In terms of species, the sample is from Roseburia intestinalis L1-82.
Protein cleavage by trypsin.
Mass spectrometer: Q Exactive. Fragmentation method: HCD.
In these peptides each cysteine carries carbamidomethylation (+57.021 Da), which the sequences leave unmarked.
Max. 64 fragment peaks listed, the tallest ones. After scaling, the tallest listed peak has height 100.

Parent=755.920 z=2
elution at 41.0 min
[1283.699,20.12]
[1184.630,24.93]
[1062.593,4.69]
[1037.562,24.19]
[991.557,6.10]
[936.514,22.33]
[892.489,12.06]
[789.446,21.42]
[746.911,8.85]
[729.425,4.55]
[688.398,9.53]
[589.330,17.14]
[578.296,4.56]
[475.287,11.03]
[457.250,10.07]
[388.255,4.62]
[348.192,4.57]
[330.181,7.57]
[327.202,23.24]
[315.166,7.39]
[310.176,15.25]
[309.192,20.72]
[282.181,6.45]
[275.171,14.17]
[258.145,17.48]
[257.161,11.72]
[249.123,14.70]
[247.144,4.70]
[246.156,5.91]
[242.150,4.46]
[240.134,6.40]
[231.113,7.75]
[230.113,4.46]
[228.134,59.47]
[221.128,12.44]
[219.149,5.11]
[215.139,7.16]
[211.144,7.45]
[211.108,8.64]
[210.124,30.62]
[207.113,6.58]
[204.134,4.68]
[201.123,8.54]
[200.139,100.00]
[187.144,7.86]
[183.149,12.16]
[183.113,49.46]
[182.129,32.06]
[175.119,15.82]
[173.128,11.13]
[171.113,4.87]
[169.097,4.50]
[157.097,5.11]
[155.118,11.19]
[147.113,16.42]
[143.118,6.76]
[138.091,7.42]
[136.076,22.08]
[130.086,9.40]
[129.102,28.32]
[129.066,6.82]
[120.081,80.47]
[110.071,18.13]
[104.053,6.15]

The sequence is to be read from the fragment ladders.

The precursor, m/z 755.920 with charge state 2+, has neutral mass 1509.825 Da.

We read the y series from the C-terminus, starting from water plus a proton (19.018):
y1 147.113: +128.095 = K
y2 275.171: +128.058 = Q
y3 388.255: +113.084 = L/I
y4 475.287: +87.032 = S
y5 589.330: +114.043 = N
y6 688.398: +99.068 = V
y7 789.446: +101.048 = T
y8 936.514: +147.068 = F
y9 1037.562: +101.048 = T
y10 1184.630: +147.068 = F
y11 1283.699: +99.069 = V
Last y -> MH+ (whole peptide): 227.13 = a gap that may be A + R, or L/I + N, or Q + V (this step gives no order)

The b ladder begins at 1.007 (a proton) and is read from the N-terminus:
b2 228.134: +227.127 = a gap that may be A + R, or L/I + N, or Q + V (this step gives no order)
b3 327.202: +99.068 = V

That gives [gap 227.127]VFTFTVNSLQK; these steps do not settle the rest. Each L may be isoleucine.

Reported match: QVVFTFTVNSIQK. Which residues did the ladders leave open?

QV weighs 227.127, for the gap of 227.127.
The peptide's calculated mass is 1509.819 Da.

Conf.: 99%
Peak annotations:
120.08 imm(F)
129.10 y1-H2O
130.09 y1-NH3
147.11 y1
173.13 int(TV-CO)
183.11 int(TV-H2O)
200.14 a2
201.12 int(TV)
210.12 b2-H2O
211.11 b2-NH3
219.15 int(VF-CO)
221.13 int(FT-CO)
228.13 b2
231.11 int(FT-H2O)
242.15 int(IQ)
247.14 int(VF)
249.12 int(FT)
257.16 y2-H2O
258.15 y2-NH3
275.17 y2
309.19 b3-H2O
310.18 b3-NH3
315.17 int(TVN)
327.20 b3
330.18 int(VFT-H2O)
348.19 int(VFT)
388.26 y3
475.29 y4
589.33 y5
688.40 y6
746.91 precursor-H2O^2
789.45 y7
936.51 y8
1037.56 y9
1184.63 y10
1283.70 y11